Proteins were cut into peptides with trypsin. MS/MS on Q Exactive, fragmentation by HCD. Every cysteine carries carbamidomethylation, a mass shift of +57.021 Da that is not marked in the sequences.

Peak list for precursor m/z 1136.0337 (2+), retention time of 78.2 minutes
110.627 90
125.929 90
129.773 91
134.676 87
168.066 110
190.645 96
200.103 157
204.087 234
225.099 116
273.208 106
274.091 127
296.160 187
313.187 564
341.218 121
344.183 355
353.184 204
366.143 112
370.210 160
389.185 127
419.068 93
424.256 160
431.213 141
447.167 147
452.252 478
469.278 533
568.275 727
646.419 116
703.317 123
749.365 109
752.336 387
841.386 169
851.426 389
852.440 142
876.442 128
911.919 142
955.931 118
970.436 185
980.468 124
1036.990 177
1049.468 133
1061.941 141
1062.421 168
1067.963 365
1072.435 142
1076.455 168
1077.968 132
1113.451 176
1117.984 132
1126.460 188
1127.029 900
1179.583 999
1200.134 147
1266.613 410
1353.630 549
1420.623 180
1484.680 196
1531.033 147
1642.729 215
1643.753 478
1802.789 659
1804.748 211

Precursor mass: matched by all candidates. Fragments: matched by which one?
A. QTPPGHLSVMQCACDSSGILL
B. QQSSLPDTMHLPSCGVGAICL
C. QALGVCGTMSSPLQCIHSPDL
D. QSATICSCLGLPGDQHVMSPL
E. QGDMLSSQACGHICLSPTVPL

Choose C, QALGVCGTMSSPLQCIHSPDL. Compare the matched b and y ions: 0 for A, 0 for B, 14 for C, 0 for D and 0 for E.

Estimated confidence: 0.99
Fragment matches:
| m/z | ion |
|---|---|
| 200.10 | b2 |
| 225.10 | internal HS |
| 296.16 | b3-NH3 |
| 313.19 | b3 |
| 341.22 | internal ALGV |
| 344.18 | y3 |
| 353.18 | b4-NH3 |
| 370.21 | b4 |
| 431.21 | y4 |
| 452.25 | b5-NH3 |
| 469.28 | b5 |
| 568.28 | y5 |
| 841.39 | y7 |
| 911.92 | b17-H2O++ |
| 955.93 | b18-NH3++ |
| 1127.03 | p-H2O++ |
| 1179.58 | y10 |
| 1266.61 | y11 |
| 1353.63 | y12 |
| 1484.68 | y13 |
| 1642.73 | y15 |
| 1802.79 | y16 |